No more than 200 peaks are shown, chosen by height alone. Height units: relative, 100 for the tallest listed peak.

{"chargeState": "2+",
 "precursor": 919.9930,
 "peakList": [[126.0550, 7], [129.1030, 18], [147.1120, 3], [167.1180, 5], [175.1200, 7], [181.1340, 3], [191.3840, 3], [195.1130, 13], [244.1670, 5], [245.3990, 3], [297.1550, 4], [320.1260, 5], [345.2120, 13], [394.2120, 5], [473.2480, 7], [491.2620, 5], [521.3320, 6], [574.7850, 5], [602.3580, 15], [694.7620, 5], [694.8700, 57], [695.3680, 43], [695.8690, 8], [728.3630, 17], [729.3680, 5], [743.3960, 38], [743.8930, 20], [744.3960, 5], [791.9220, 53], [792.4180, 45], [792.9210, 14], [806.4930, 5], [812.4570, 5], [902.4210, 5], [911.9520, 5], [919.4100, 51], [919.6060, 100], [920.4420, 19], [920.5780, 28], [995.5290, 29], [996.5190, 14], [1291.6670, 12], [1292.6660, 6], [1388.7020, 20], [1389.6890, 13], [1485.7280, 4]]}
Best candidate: KQPPPPAQPAVPSAPSGGR
Estimated probability: 90%
Mods: none
Molecular formula: C81H131N25O24
Precursor mass error: -4.6 ppm
Explained intensity: 53%
From protein: Topisomerase II associated protein (NCU06540, Q7S9I6)
Position in protein: 163-181
Organism: Neurospora crassa
Peak labels: 175.1200 (y1); 473.2480 (y5); 728.3630 (y8); 995.5290 (y11); 1291.6670 (y14); 694.8700 (y15(2+)); 743.3960 (y16(2+)); 791.9220 (y17(2+)); 167.1180 (int PP-28); 195.1130 (int PP); 297.1550 (int PAQ); 394.2120 (int PPAQ); 491.2620 (int PPPAQ); 695.3680 (y15(2+) 13C); 695.8690 (y15(2+) 13C2); 729.3680 (y8 13C); 743.8930 (y16(2+) 13C); 744.3960 (y16(2+) 13C2); 792.4180 (y17(2+) 13C); 792.9210 (y17(2+) 13C2); 1292.6660 (y14 13C)

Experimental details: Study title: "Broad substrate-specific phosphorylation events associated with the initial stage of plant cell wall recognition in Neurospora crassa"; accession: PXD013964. Derived from Neurospora crassa. Experimental condition: strain: FGSC 2489; genotype: wild type; medium: Vogel's salts, pre-grown on 2% sucrose; treatment: D-xylose; dose: 2 mM; time: 2 minute. Enzyme: trypsin. Data were collected on Q Exactive.